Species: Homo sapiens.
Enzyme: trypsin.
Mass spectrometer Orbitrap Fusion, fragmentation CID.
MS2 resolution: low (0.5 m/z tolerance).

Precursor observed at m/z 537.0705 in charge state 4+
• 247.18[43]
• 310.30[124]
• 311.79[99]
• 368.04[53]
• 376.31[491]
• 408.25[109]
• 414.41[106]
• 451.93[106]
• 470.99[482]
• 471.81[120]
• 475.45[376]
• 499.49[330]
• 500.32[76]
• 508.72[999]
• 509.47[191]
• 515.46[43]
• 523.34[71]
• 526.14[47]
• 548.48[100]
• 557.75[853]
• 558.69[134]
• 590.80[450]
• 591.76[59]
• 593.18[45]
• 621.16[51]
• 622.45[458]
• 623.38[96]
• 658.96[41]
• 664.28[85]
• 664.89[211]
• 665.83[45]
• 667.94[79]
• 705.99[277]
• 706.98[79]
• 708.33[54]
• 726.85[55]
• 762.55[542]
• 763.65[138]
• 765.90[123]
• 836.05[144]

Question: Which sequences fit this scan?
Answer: [TMT6plex]-SK[TMT6plex]ENHADLGIFVK[TMT6plex] (near certain, 98%)

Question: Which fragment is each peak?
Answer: 311.79 is y3^2+; 376.31 is y1; 414.41 is b7^3+; 470.99 is b9^3+; 475.45 is y2; 508.72 is b10^3+; 557.75 is b11^3+; 590.80 is b12^3+; 621.16 is b7^2+; 622.45 is y3; 623.38 is y3 iso1; 705.99 is b9^2+; 762.55 is b10^2+; 836.05 is b11^2+

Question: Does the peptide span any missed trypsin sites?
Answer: Cleavage did not occur after K2; the total is 1.

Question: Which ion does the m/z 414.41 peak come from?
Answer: Peak m/z 414.41 -> b7^3+: the first 7 residues (SKENHAD), charge 3+.

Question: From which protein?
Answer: Partitioning defective 3 homolog (PARD3, Q8TEW0), residues 610 to 622.

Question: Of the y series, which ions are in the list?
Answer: y1, y2 and y3.